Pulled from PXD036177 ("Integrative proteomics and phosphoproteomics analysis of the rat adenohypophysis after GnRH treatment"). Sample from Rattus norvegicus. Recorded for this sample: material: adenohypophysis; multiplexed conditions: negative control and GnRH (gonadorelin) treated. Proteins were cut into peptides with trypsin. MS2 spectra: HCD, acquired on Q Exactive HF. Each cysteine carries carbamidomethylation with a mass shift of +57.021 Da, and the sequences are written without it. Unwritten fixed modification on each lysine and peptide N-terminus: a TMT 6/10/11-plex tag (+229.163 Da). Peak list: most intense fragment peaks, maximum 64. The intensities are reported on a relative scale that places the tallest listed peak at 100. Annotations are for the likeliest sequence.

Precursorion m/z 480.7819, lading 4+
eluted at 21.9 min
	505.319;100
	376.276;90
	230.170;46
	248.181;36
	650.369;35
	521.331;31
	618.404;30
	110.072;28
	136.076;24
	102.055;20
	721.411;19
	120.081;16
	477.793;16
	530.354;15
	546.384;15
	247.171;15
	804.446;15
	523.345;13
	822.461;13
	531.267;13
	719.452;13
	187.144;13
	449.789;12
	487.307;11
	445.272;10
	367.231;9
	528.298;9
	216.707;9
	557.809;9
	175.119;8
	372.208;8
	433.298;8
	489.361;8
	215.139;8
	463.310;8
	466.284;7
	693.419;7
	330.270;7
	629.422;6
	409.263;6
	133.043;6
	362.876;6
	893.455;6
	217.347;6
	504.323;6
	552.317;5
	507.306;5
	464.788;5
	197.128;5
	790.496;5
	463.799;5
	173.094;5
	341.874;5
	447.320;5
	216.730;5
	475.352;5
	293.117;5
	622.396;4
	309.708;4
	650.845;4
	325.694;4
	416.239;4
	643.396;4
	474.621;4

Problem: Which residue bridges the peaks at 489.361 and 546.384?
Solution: The gap equals 57.023 and corresponds to glycine (G), which has a residue mass of 57.021.

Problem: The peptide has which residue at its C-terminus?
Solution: K, lysine.

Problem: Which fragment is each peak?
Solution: 376.276 [y1], 230.170 [intact tag], 110.072 [immonium H], 102.055 [immonium E], 477.793 [b4^2], 546.384 [y3], 557.809 [b5^2], 372.208 [b5^3], 489.361 [y2], 693.419 [y4], 629.422 [y4-CH4SO], 409.263 [b3^2], 133.043 [immonium C(cam)]

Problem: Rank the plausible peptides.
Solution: TKEHCLM[Oxidation]GIK
Match probability: 99%